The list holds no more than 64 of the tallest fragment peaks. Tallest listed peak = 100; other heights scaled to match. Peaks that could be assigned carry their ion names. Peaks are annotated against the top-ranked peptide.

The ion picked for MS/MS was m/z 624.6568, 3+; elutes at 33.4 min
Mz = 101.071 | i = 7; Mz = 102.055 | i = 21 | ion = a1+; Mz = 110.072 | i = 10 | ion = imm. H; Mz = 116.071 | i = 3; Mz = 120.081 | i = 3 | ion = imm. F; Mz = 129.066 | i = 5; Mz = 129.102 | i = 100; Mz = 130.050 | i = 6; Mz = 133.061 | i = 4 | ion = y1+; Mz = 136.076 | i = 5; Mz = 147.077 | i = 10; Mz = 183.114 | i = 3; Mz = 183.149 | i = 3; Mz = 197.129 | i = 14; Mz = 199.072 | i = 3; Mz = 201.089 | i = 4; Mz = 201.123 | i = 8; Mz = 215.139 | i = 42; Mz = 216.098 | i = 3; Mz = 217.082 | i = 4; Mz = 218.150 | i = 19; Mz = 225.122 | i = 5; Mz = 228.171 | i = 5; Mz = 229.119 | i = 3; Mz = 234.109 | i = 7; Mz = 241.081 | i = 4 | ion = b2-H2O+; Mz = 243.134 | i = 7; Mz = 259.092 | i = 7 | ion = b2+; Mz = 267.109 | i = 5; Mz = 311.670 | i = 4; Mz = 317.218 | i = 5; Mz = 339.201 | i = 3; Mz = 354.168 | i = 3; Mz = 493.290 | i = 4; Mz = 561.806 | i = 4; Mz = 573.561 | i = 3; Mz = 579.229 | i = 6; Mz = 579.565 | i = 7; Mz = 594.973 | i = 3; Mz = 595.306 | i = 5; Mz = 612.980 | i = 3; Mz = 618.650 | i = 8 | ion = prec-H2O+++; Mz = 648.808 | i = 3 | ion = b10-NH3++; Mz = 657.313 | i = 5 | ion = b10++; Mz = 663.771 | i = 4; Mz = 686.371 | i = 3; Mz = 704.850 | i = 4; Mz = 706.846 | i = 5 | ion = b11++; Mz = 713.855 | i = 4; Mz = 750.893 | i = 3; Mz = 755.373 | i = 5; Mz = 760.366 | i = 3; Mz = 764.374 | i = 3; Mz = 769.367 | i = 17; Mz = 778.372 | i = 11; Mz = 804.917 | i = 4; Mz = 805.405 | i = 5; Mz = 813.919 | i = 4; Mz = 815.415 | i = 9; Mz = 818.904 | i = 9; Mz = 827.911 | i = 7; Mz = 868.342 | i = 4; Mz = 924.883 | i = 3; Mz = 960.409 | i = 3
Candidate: EEFKRHVEEEVKAKN (high)
Modifications: none | Monoisotopic mass: 1870.9537 Da | Precursor error: -2.8 ppm | Cleavages seen: 4 of 14 | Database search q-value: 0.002 | Precursor neutral mass: 1870.949 Da | Order not fixed by the main ion series: F3-E10, K12-K14

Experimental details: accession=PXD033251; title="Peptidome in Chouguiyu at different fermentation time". Sample: Siniperca chuatsi. Peptides analyzed as is, no protease digest. MS2 spectra: HCD, acquired on Q Exactive HF.